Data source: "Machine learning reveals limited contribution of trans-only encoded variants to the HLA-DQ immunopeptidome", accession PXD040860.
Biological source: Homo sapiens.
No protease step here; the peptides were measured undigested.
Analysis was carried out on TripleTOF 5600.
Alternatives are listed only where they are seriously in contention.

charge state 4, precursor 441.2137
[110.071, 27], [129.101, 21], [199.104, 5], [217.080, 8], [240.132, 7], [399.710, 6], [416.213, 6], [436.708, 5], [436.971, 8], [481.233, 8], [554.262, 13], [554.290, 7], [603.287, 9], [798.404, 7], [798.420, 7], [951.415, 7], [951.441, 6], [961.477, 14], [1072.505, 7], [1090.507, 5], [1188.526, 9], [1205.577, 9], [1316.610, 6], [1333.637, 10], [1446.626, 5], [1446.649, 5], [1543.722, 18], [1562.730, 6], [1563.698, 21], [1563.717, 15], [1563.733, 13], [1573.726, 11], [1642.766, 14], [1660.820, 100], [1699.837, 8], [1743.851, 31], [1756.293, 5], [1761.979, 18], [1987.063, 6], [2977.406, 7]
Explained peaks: 110.071 (H immonium), 199.104 (b2), 399.710 (y7++), 436.708 (precursor-H2O++++), 436.971 (precursor-NH3++++), 481.233 (y8++), 554.262 (y14+++), 603.287 (y10++), 798.404 (y7), 961.477 (y8), 1072.505 (y9-H2O), 1090.507 (y9), 1188.526 (y10-NH3), 1205.577 (y10), 1316.610 (y11-NH3), 1333.637 (y11), 1563.717 (y13), 1642.766 (y14-H2O), 1660.820 (y14)
Plausible peptides:
1. TPTEKDEYACRVNHV - firm
Mods: none | Molecular formula: C74H116N22O26S | Calculated monoisotopic mass: 1760.8152 Da | Source protein: Beta-2-microglobulin (B2M, P61769) | Protein positions: 91-105 | Species: Homo sapiens | Stretches of unproven order: T3-E4, A9-V15